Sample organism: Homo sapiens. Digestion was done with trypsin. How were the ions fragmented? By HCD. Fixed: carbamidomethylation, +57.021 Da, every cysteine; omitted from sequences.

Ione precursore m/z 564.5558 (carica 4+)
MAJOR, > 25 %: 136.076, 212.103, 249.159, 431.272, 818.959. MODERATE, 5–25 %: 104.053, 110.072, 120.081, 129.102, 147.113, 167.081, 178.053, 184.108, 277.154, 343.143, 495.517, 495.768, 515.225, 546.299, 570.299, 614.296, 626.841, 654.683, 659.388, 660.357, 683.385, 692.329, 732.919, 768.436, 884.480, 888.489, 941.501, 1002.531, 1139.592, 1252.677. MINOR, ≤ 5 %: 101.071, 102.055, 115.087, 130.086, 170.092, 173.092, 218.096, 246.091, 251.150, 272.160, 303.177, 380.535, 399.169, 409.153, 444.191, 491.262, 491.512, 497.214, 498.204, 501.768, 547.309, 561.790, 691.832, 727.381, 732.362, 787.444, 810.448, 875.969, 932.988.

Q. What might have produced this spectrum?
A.
1) LYPNMTAVLLHNTQLDQRK, 0.99

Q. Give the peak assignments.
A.
101.071 imm. Q
104.053 imm. M
110.072 imm. H
129.102 y1-H2O
130.086 y1-NH3
136.076 imm. Y
147.113 y1
173.092 int TA
184.108 int PN-CO
212.103 int PN
218.096 int NM-CO
246.091 int NM
249.159 a2
251.150 int LH
272.160 int TAV
277.154 b2
343.143 int PNM
380.535 y9 3+
431.272 y3
444.191 int PNMT
495.517 y17 4+
495.768 y17 4+ isotope
501.768 y8 2+
515.225 int PNMTA
546.299 y4
561.790 y9-NH3 2+
570.299 y9 2+
614.296 int PNMTAV
626.841 y10 2+
659.388 y5
660.357 y17 3+
683.385 y11 2+
732.919 y12 2+
768.436 y13 2+
787.444 y6
810.448 y14-NH3 2+
818.959 y14 2+
875.969 y15-NH3 2+
884.480 y15 2+
888.489 y7
932.988 y16-NH3 2+
941.501 y16 2+
1002.531 y8
1139.592 y9
1252.677 y10